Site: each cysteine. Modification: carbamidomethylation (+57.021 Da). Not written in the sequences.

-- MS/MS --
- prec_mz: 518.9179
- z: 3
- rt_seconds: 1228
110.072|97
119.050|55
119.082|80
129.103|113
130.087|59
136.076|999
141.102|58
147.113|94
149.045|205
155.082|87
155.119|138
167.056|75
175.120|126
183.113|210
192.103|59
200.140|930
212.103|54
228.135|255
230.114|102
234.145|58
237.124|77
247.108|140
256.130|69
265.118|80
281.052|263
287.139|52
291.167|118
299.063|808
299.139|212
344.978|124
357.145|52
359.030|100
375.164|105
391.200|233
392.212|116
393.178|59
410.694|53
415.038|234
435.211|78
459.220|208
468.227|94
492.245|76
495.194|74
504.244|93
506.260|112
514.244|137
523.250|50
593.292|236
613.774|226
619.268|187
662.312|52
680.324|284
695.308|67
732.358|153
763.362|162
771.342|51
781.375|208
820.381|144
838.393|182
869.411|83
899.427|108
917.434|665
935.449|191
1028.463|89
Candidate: NLYTQPGTSSNTGSK
Est. probability: 99%
PTMs: none; Calculated mass: 1553.7322 Da; Bonds covered: 13 of 14; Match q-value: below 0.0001; Order not shown by the fragments: N1-L2
Marked peaks: immonium Y at 136.076 | a2 at 200.140 | y10-H2O at 917.434 | y7 at 680.324 | b2 at 228.135 | y6 at 593.292 | b3 at 391.200 | y8 at 781.375 | y10-H2O^2 at 459.220 | y10 at 935.449 | y9 at 838.393 | y8-H2O at 763.362 | y9-H2O at 820.381 | int(YT-H2O) at 247.108 | y3 at 291.167 | y4 at 392.212 | y1-H2O at 129.103 | y5 at 506.260 | int(TQ) at 230.114 | y1 at 147.113 | y10^2 at 468.227 | int(PG) at 155.082 | int(YT) at 265.118 | int(YT-CO) at 237.124 | b4 at 492.245 | int(PGT) at 256.130 | y1-NH3 at 130.087 | int(YTQ) at 393.178 | y2 at 234.145 | int(TQ-H2O) at 212.103 | y9-H2O^2 at 410.694 | y7-H2O at 662.312 | y11-H2O^2 at 523.250

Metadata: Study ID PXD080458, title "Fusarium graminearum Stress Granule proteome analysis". The sample originates from Fusarium graminearum. Sample conditions: extract: stress granule-enriched fraction. Enzyme: trypsin. These spectra were measured on Q Exactive.